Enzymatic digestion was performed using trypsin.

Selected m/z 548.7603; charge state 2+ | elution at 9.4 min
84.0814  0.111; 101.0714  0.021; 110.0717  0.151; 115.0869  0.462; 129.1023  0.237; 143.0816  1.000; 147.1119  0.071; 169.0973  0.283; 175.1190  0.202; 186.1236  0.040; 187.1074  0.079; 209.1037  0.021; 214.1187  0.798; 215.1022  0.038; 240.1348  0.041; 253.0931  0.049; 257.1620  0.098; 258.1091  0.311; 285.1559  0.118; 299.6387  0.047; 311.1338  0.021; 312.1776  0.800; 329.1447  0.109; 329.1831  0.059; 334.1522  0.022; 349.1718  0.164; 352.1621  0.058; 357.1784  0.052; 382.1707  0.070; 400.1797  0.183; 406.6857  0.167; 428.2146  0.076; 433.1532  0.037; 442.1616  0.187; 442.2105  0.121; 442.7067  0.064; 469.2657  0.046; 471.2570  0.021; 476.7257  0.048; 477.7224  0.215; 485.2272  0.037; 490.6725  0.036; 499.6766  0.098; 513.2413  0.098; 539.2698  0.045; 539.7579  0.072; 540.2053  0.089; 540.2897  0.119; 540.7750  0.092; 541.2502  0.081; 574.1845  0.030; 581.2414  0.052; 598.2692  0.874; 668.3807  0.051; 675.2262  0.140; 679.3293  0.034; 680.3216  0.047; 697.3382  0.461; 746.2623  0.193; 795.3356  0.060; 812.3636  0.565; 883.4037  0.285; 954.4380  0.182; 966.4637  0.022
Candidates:
1. AAAADVGNDHR | 99%
PTMs: none; Molecular formula: C43H69N17O17; Precursor mass error: +0.3 ppm; Intensity explained: 76%; Bond coverage: 9 of 10; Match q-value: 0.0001
Identified fragments: 110.07 [H immonium], 115.09 [a2], 143.08 [b2], 175.12 [y1], 186.12 [a3], 187.11 [DV-CO internal], 214.12 [b3], 215.10 [DV internal], 253.09 [DH internal], 257.16 [a4], 258.11 [AAD internal], 285.16 [b4], 299.64 [y5²⁺], 312.18 [y2], 329.14 [AAAD internal], 349.17 [y6²⁺], 357.18 [AADV internal], 382.17 [b5-H2O], 400.18 [b5], 406.69 [y7²⁺], 477.72 [y9²⁺], 513.24 [y10²⁺], 539.76 [precursor-H2O²⁺], 541.25 [y4], 581.24 [y5-NH3], 598.27 [y5], 679.33 [y6-H2O], 697.34 [y6], 795.34 [y7-NH3], 812.36 [y7], 883.40 [y8], 954.44 [y9]